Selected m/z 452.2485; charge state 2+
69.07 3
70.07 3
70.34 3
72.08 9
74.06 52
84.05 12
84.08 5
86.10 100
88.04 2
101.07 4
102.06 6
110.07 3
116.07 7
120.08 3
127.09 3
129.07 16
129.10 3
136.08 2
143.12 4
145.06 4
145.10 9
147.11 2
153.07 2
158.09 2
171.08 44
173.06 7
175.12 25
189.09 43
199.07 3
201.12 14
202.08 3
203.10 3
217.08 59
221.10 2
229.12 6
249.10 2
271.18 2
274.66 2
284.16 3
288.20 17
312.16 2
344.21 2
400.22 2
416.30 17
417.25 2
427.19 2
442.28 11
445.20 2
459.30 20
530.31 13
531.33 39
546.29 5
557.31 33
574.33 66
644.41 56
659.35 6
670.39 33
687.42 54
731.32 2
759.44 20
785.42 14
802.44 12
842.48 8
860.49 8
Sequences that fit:
- TDIDK[+43.0058]IR (strong, 90%)
Elemental formula: C37H66N12O14 | Calculated mass: 902.4821 Da | Precursor error: +0.3 ppm | Bonds covered: 6 of 6 | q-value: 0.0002 | Measured neutral mass: 902.482 Da | Residues the ladder does not order: none
Marked peaks:
69.07 3 unassigned
70.07 3 unassigned
70.34 3 unassigned
72.08 9 unassigned
74.06 52 a1
84.05 12 unassigned
84.08 5 unassigned
86.10 100 L/I immonium
88.04 2 D immonium
101.07 4 unassigned
102.06 6 unassigned
110.07 3 unassigned
116.07 7 unassigned
120.08 3 unassigned
127.09 3 unassigned
129.07 16 unassigned
129.10 3 unassigned
136.08 2 unassigned
143.12 4 unassigned
145.06 4 unassigned
145.10 9 unassigned
147.11 2 unassigned
153.07 2 unassigned
158.09 2 y1-NH3
171.08 44 unassigned
173.06 7 unassigned
175.12 25 y1
189.09 43 a2
199.07 3 b2-H2O
201.12 14 internal DI-CO
202.08 3 unassigned
203.10 3 unassigned
217.08 59 b2
221.10 2 unassigned
229.12 6 internal DI
249.10 2 unassigned
271.18 2 y2-NH3
274.66 2 unassigned
284.16 3 unassigned
288.20 17 y2
312.16 2 b3-H2O
344.21 2 y5(2+)
400.22 2 internal IDK[+43.0058]
416.30 17 unassigned
417.25 2 unassigned
427.19 2 b4-H2O
442.28 11 y3-NH3
445.20 2 b4
459.30 20 y3
530.31 13 unassigned
531.33 39 unassigned
546.29 5 unassigned
557.31 33 y4-NH3
574.33 66 y4
644.41 56 unassigned
659.35 6 unassigned
670.39 33 y5-NH3
687.42 54 y5
731.32 2 unassigned
759.44 20 unassigned
785.42 14 y6-NH3
802.44 12 y6
842.48 8 unassigned
860.49 8 unassigned

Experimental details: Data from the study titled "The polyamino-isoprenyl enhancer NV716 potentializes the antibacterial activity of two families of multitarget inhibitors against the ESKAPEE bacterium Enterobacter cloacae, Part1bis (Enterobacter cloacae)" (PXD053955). Derived from Enterobacter cloacae. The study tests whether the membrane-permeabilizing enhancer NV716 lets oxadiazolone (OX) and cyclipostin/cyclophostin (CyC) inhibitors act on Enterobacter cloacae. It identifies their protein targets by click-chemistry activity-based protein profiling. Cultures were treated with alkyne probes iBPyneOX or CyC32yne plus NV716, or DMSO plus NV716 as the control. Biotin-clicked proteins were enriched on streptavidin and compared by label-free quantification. Recorded for this sample: strain: ATCC 23355; material: cell lysate; extract: streptavidin enrichment of click-labelled proteins. The protease used was trypsin. MS instrument: Q Exactive Plus. These are deconvoluted peaks, so an ion of higher charge, the precursor included, can appear at its 1+ m/z.